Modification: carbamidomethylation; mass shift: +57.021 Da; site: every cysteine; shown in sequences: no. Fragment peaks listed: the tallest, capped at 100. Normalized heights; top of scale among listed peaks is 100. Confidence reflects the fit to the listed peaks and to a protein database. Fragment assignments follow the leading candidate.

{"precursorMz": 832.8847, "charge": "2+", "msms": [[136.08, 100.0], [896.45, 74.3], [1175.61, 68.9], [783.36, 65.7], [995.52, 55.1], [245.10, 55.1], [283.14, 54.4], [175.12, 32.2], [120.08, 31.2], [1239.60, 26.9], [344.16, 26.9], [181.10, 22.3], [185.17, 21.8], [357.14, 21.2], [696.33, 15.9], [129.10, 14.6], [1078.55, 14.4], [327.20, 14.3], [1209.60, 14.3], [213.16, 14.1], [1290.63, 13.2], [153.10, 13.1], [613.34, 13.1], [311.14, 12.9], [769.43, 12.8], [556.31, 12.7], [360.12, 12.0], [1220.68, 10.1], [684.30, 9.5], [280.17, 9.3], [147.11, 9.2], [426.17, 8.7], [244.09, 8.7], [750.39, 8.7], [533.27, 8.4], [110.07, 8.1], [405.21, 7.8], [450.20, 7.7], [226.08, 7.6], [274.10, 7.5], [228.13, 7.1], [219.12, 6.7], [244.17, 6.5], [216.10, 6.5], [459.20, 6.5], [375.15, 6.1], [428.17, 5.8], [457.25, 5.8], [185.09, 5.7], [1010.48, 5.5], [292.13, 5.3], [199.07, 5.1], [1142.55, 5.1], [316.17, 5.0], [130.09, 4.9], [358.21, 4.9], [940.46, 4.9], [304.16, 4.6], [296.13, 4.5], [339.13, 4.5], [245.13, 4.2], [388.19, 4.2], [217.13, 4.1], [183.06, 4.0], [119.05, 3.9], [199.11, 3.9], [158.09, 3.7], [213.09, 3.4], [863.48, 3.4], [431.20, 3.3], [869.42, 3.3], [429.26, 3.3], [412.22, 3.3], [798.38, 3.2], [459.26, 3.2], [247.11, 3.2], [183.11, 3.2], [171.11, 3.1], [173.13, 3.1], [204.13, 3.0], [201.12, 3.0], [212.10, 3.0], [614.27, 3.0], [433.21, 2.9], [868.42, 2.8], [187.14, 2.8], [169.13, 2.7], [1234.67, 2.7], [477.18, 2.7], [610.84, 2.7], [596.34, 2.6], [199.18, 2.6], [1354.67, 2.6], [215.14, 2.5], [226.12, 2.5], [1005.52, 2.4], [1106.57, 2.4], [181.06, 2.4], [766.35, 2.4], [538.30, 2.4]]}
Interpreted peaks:
175.12  y1
304.16  y2
405.21  y3
533.27  y4
696.33  y5
783.36  y6
896.45  y7
995.52  y8
1142.55  y9
1239.60  y10
311.14  b2
426.17  b3
158.09  y1-NH3
1078.55  y9-CH4SO
1175.61  y10-CH4SO
1290.63  y11-CH4SO
283.14  a2
173.13  internal LS-CO
183.11  internal LS-H2O
185.09  internal DP-CO
185.17  internal VL-CO
201.12  internal LS
213.09  internal DP
213.16  internal VL
245.10  internal PM[Oxidation]
292.13  internal YQ
344.16  internal PM[Oxidation]V
360.12  internal DPM[Oxidation]
457.25  internal PM[Oxidation]VL
120.08  Imm-F
136.08  Imm-Y
Call: YFDPM[Oxidation]VLSYQTER, probability 99%
Modified residues: oxidation on M5
Calculated mass: 1663.7552 Da
Intensity explained: 65%
Bond coverage: 11 of 12
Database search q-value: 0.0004
Observed mass: 1663.755 Da
Residues whose order the peaks leave open: Y1-F2

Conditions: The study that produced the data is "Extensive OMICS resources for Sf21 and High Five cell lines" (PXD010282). The study covers Spodoptera frugiperda and Trichoplusia ni. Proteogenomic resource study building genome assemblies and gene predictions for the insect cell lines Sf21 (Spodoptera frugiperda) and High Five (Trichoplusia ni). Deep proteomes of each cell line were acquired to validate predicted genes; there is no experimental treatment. Recorded for this sample: strain: Sf21; material: cells; extract: tryptic peptides, high pH reversed-phase prefractionated; method: MaxQuant Andromeda peak list, HCD FTMS. enzyme=trypsin. Fragments with a clear isotope pattern were recalculated as singly charged ions.